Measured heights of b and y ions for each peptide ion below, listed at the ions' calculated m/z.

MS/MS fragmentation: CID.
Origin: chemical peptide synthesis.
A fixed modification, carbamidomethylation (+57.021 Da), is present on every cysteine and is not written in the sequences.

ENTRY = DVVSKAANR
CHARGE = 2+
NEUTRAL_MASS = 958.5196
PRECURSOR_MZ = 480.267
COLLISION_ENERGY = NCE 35
mz,Intensity,Annotation
175.119,304,y(1)
215.103,130,b(2)
216.122,87,y(4)++
314.171,130,b(3)
323.685,130,y(6)++
360.199,130,y(3)
373.219,391,y(7)++
401.203,130,b(4)
422.754,261,y(8)++
431.236,522,y(4)
559.331,217,y(5)
646.363,1000,y(6)
745.432,130,y(7)
785.415,130,b(8)
END

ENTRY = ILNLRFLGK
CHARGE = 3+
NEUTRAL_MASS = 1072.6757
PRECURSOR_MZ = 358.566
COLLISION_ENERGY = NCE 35
mz,Intensity,Annotation
227.175,140,b(2)
305.705,30,b(5)++
310.698,10,y(5)++
341.218,10,b(3)
367.240,40,y(6)++
424.261,1000,y(7)++
464.287,20,y(4)
480.803,760,y(8)++
END

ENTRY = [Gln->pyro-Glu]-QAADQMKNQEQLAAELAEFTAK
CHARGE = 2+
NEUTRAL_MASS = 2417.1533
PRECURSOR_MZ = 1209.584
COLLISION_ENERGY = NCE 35
mz,Intensity,Annotation
369.140,90,b(4)
466.266,260,y(4)
497.199,270,b(5)
582.319,20,y(11)++
595.309,230,y(5)
628.240,560,b(6)
646.348,20,y(12)++
666.346,400,y(6)
684.814,380,b(12)++
710.870,20,y(13)++
720.333,290,b(13)++
755.851,130,b(14)++
756.334,90,b(7)
774.899,20,y(14)++
779.430,440,y(7)
820.373,150,b(15)++
831.920,20,y(15)++
870.377,240,b(8)
876.915,50,b(16)++
895.968,360,y(16)++
908.472,480,y(8)
912.433,50,b(17)++
961.488,330,y(17)++
976.955,60,b(18)++
979.509,870,y(9)
998.436,220,b(9)
1025.517,660,y(18)++
1050.489,30,b(19)++
1050.547,990,y(10)
1083.031,180,y(19)++
1101.013,40,b(20)++
1118.549,170,y(20)++
1127.479,270,b(10)
1136.531,40,b(21)++
1154.068,20,y(21)++
1163.631,590,y(11)
1255.537,150,b(11)
1291.689,480,y(12)
1368.621,190,b(12)
1420.732,440,y(13)
1439.658,200,b(13)
1510.695,160,b(14)
1548.790,360,y(14)
1639.738,200,b(15)
1662.833,1000,y(15)
1752.822,120,b(16)
1790.928,210,y(16)
1823.859,80,b(17)
1921.969,40,y(17)
1952.902,110,b(18)
END

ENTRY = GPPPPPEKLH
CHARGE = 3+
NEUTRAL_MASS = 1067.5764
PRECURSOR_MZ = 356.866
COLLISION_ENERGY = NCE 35
mz,Intensity,Annotation
155.081,80,b(2)
400.719,60,b(8)++
409.232,90,y(7)++
457.758,1000,y(8)++
526.298,10,y(4)
END

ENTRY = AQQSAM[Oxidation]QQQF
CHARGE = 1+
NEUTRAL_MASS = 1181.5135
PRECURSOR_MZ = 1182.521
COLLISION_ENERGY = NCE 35
mz,Intensity,Annotation
422.203,20,y(3)
486.231,10,b(5)
550.262,60,y(4)
633.266,180,b(6)
697.297,330,y(5)
761.325,350,b(7)
768.334,130,y(6)
855.367,240,y(7)
889.383,600,b(8)
983.425,470,y(8)
1017.442,1000,b(9)
1111.484,10,y(9)
END

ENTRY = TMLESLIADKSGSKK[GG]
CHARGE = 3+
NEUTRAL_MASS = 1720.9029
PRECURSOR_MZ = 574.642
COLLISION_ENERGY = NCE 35
mz,Intensity,Annotation
233.095,40,b(2)
562.254,20,b(5)
624.351,30,y(11)++
688.873,130,y(12)++
745.415,1000,y(13)++
748.431,10,y(6)
810.935,20,y(14)++
END

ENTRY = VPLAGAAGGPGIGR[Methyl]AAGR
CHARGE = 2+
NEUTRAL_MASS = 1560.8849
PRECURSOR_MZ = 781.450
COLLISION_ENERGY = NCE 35
mz,Intensity,Annotation
232.140,30,y(2)
303.178,80,y(3)
310.213,110,b(3)
374.215,370,y(4)
381.250,160,b(4)
434.759,80,y(9)++
438.271,120,b(5)
463.270,190,y(10)++
491.781,90,y(11)++
509.308,270,b(6)
527.299,300,y(12)++
544.331,50,y(5)
562.818,180,y(13)++
580.345,330,b(7)
591.329,220,y(14)++
594.846,170,b(14)++
601.353,190,y(6)
626.847,480,y(15)++
630.365,60,b(15)++
637.367,150,b(8)
665.883,180,b(16)++
683.389,500,y(16)++
694.388,350,b(9)
714.437,130,y(7)
731.916,1000,y(17)++
791.441,50,b(10)
848.462,100,b(11)
868.511,170,y(9)
925.533,130,y(10)
961.547,220,b(12)
982.554,240,y(11)
1018.568,50,b(13)
1053.591,140,y(12)
1124.628,60,y(13)
1181.650,150,y(14)
1188.685,230,b(14)
1252.687,100,y(15)
1259.722,120,b(15)
1330.759,70,b(16)
1365.771,40,y(16)
1387.781,310,b(17)
END

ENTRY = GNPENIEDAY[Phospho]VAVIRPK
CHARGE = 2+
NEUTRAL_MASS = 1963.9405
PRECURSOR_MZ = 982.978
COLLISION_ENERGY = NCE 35
mz,Intensity,Annotation
398.167,10,b(4)
400.267,140,y(3)
512.210,30,b(5)
513.351,140,y(4)
606.313,20,y(10)++
612.419,210,y(5)
625.294,110,b(6)
670.834,20,y(11)++
683.456,250,y(6)
727.376,30,y(12)++
754.337,80,b(7)
782.525,240,y(7)
784.398,120,y(13)++
848.919,220,y(14)++
861.398,90,b(15)++
869.364,120,b(8)
897.445,1000,y(15)++
909.925,30,b(16)++
940.401,130,b(9)
954.467,90,y(16)++
1025.554,210,y(8)
1096.591,310,y(9)
1183.430,70,b(10)
1211.618,260,y(10)
1282.499,80,b(11)
1340.661,280,y(11)
1353.536,100,b(12)
1452.604,60,b(13)
1453.745,180,y(12)
1565.688,100,b(14)
1567.788,80,y(13)
1696.831,10,y(14)
1721.789,90,b(15)
1818.842,10,b(16)
END

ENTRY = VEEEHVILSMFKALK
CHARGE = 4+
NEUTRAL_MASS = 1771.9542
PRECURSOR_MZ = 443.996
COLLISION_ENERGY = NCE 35
mz,Intensity,Annotation
147.113,20,y(1)
229.118,255,b(2)
230.168,39,y(4)++
312.635,59,b(5)++
313.189,20,y(8)+++
331.234,39,y(3)
358.161,20,b(3)
362.169,39,b(6)++
369.223,20,y(6)++
383.907,20,y(10)+++
412.739,78,y(7)++
429.593,78,y(11)+++
459.329,39,y(4)
469.281,118,y(8)++
472.607,98,y(12)+++
515.622,1000,y(13)+++
525.823,157,y(9)++
542.957,20,b(14)+++
558.636,902,y(14)+++
575.357,118,y(10)++
606.397,59,y(5)
624.262,59,b(5)
643.886,39,y(11)++
708.408,39,y(12)++
723.331,20,b(6)
737.438,39,y(6)
757.390,20,b(13)++
824.470,39,y(7)
END

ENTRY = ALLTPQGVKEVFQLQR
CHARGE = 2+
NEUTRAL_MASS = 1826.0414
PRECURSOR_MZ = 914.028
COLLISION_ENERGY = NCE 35
mz,Intensity,Annotation
298.213,20,b(3)
399.260,40,b(4)
416.262,30,y(3)
454.782,10,b(9)++
524.301,10,y(8)++
544.320,50,y(4)
568.837,10,b(11)++
602.346,40,y(10)++
666.375,30,y(11)++
681.393,20,b(7)
691.389,130,y(5)
706.401,70,b(13)++
714.902,1000,y(12)++
762.943,60,b(14)++
765.425,290,y(13)++
780.461,40,b(8)
790.457,130,y(6)
821.967,210,y(14)++
878.509,80,y(15)++
919.500,110,y(7)
1037.599,40,b(10)
1047.595,270,y(8)
1136.667,50,b(11)
1146.663,60,y(9)
1203.684,190,y(10)
1283.736,30,b(12)
1331.743,40,y(11)
1411.794,50,b(13)
1428.796,630,y(12)
1524.878,20,b(14)
1529.844,50,y(13)
1652.937,50,b(15)
END

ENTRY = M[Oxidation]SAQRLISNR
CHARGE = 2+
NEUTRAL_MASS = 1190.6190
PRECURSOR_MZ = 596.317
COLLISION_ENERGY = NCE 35
mz,Intensity,Annotation
175.119,600,y(1)
235.075,250,b(2)
289.162,250,y(2)
306.112,50,b(3)
352.181,50,b(6)++
376.194,700,y(3)
379.735,100,y(6)++
434.170,100,b(4)
443.764,250,y(7)++
479.283,100,y(8)++
489.278,500,y(4)
522.799,350,y(9)++
590.271,150,b(5)
602.362,400,y(5)
703.356,300,b(6)
816.440,1000,b(7)
886.522,400,y(7)
903.472,250,b(8)
1017.515,950,b(9)
END

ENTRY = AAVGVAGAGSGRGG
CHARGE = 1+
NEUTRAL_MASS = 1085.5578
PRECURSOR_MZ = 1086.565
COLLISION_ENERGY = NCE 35
mz,Intensity,Annotation
346.183,20,y(4)
398.240,40,b(5)
433.215,40,y(5)
469.277,150,b(6)
490.237,90,y(6)
526.298,80,b(7)
561.274,70,y(7)
597.336,90,b(8)
618.295,200,y(8)
654.357,140,b(9)
689.333,160,y(9)
741.389,50,b(10)
788.401,100,y(10)
798.410,10,b(11)
845.422,130,y(11)
944.491,130,y(12)
954.512,1000,b(12)
1011.533,230,b(13)
1015.528,40,y(13)
END